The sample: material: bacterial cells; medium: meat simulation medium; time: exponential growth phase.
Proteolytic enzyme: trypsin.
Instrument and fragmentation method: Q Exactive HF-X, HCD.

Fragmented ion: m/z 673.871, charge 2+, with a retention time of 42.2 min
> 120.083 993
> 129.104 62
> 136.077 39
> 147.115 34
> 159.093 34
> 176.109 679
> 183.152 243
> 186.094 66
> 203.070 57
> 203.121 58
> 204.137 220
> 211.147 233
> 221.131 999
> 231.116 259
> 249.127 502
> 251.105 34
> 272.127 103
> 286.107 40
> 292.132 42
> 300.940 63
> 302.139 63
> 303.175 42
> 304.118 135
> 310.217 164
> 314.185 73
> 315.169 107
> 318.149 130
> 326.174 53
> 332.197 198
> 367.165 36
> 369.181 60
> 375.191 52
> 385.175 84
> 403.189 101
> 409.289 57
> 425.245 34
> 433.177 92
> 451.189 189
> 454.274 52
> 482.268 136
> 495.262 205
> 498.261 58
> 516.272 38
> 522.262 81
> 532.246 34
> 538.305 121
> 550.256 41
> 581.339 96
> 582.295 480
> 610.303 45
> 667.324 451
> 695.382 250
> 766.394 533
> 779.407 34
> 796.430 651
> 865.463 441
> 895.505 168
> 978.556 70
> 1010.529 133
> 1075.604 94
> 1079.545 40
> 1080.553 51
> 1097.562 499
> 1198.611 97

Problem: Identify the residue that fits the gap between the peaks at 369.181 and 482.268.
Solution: For a gap of 113.087, the match is leucine or isoleucine (L/I), with residue mass 113.084.

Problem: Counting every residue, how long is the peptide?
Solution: It contains 13 residues.

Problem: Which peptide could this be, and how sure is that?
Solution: VGDPIVVGNTYGR
Estimated probability: 0.90

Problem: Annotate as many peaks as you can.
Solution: 610.303 y(5) | 667.324 y(6) | 766.394 y(7) | 865.463 y(8) | 978.556 y(9) | 1075.604 y(10) | 538.305 y(10)^2 | 272.127 b(3) | 369.181 b(4) | 482.268 b(5) | 581.339 b(6) | 375.191 y(7)-NH3^2 | 129.104 a(2) | 454.274 a(5) | 310.217 int PIV | 326.174 int DPI | 409.289 int PIVV | 425.245 int DPIV | 136.077 immonium Y
Probable co-eluting peptide: FTSDVTLSYQGK (2+, m/z 673.34): 147.115 y(1) | 204.137 y(2) | 249.127 b(2) | 332.197 y(3) | 451.189 b(4) | 495.262 y(4) | 550.256 b(5) | 582.295 y(5) | 695.382 y(6) | 796.430 y(7) | 895.505 y(8) | 1010.529 y(9) | 1097.562 y(10) | 1198.611 y(11)